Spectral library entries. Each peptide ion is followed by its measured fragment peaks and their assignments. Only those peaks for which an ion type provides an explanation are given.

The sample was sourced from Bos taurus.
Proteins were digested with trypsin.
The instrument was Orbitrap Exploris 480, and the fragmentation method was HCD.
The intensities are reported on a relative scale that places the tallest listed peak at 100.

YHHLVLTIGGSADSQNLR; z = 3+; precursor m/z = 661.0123
1004.475 [100] [y10]
136.076 [57] [imm(Y)]
732.363 [56] [y6]
617.336 [48] [y5]
846.463 [40] [b7-H2O]
947.452 [36] [y9]
329.182 [34] [int TIGG]
110.071 [34] [imm(H)]
650.342 [32] [b5]
175.119 [29] [y1]
803.401 [26] [y7]
551.273 [25] [b4]
187.144 [22] [int LT-CO]
228.134 [22] [int NL]
438.188 [22] [b3]
763.425 [18] [b6]
864.473 [17] [b7]
198.087 [16] [int SQ-H2O]
423.734 [16] [b7-H2O++]
986.462 [15] [y10-H2O]
215.139 [14] [int LT]
890.430 [14] [y8]
432.738 [14] [b7++]
251.150 [13] [int HL]
301.130 [13] [b2]
197.128 [12] [int LT-H2O]
530.304 [12] [y4]
1117.560 [11] [y11]
216.098 [11] [int SQ]
131.081 [9] [int SA-CO]
159.076 [9] [int SA]
402.247 [9] [y3]
Estimated confidence: 99%

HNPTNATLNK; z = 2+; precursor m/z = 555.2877
110.071 [100] [imm(H)]
252.109 [70] [b2]
129.102 [48] [y1-H2O]
858.468 [38] [y8]
147.113 [22] [y1]
235.082 [21] [b2-NH3]
261.155 [18] [y2]
130.086 [15] [y1-NH3]
224.114 [11] [a2]
972.511 [10] [y9]
718.326 [9] [b7-H2O]
384.187 [8] [int PTNA]
244.129 [8] [y2-NH3]
635.287 [8] [b6]
475.286 [6] [y4]
841.445 [5] [y8-NH3]
660.368 [5] [y6]
736.337 [5] [b7]
485.237 [5] [int PTNAT]
374.240 [5] [y3]
313.151 [5] [int NPT]
761.418 [4] [y7]
849.418 [4] [b8]
432.197 [3] [b4-H2O]
295.141 [3] [int NPT-H2O]
Estimated confidence: 99%